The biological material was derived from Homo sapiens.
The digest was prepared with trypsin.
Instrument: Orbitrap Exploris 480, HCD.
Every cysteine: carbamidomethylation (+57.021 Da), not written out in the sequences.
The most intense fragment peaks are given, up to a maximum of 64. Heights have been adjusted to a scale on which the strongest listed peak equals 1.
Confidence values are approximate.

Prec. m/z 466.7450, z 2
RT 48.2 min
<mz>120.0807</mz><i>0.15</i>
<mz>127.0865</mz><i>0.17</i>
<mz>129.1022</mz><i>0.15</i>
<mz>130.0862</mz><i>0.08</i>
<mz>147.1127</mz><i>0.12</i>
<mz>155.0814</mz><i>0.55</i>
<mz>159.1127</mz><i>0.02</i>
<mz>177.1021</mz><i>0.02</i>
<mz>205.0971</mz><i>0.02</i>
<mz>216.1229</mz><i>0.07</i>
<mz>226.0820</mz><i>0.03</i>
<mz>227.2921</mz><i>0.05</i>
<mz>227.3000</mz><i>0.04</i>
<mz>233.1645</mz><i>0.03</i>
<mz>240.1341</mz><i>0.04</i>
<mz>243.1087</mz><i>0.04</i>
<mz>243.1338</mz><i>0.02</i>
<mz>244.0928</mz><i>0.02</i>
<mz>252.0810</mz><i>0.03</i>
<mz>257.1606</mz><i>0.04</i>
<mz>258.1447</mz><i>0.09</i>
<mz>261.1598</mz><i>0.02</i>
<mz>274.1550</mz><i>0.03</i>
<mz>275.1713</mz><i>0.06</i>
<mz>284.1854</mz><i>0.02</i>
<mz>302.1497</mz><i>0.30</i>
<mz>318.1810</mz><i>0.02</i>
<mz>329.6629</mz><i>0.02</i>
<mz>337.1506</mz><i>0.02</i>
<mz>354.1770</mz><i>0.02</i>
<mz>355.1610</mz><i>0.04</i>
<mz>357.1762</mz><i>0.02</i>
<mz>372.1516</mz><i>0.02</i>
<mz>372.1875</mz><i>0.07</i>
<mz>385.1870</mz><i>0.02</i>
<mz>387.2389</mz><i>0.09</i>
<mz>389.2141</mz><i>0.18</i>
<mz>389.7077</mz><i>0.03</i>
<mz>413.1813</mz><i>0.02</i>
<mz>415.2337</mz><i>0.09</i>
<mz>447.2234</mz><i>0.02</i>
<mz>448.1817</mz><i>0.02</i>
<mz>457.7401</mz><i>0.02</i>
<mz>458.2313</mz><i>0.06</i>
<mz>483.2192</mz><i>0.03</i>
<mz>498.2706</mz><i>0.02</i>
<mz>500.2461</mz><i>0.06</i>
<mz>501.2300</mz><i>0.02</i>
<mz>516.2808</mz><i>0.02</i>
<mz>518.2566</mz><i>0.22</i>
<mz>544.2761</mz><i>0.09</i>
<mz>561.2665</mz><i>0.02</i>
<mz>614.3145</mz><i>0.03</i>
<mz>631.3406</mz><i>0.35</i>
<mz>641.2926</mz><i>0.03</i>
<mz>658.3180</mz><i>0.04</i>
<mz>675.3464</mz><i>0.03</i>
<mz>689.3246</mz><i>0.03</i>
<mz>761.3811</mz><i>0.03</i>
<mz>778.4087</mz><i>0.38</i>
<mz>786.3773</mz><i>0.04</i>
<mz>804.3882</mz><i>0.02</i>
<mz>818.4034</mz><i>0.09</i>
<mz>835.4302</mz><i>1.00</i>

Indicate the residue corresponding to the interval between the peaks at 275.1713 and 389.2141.
The residue matching the gap of 114.0428 is asparagine (N), residue mass 114.0429.

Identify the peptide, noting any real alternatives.
PGFLENQK (prob. 99%)

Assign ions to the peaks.
- imm F, 120.0807
- a2, 127.0865
- y1-H2O, 129.1022
- y1-NH3, 130.0862
- y1, 147.1127
- b2, 155.0814
- int GF-CO, 177.1021
- int GF, 205.0971
- int EN-H2O, 226.0820
- int FL-CO, 233.1645
- int NQ, 243.1087
- int LE, 243.1338
- int EN, 244.0928
- y2-H2O, 257.1606
- y2-NH3, 258.1447
- int FL, 261.1598
- a3, 274.1550
- y2, 275.1713
- b3, 302.1497
- int GFL, 318.1810
- int LEN, 357.1762
- int ENQ, 372.1516
- y3-NH3, 372.1875
- a4, 387.2389
- y3, 389.2141
- y6^2, 389.7077
- b4, 415.2337
- int GFLE, 447.2234
- prec-H2O^2, 457.7401
- prec-NH3^2, 458.2313
- y4-H2O, 500.2461
- y4-NH3, 501.2300
- a5, 516.2808
- y4, 518.2566
- b5, 544.2761
- y5-NH3, 614.3145
- y5, 631.3406
- b6-NH3, 641.2926
- b6, 658.3180
- y6-NH3, 761.3811
- y6, 778.4087
- b7, 786.3773
- y7-NH3, 818.4034
- y7, 835.4302

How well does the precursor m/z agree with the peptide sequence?
Theory gives m/z 466.7454; the error is then -0.9 ppm.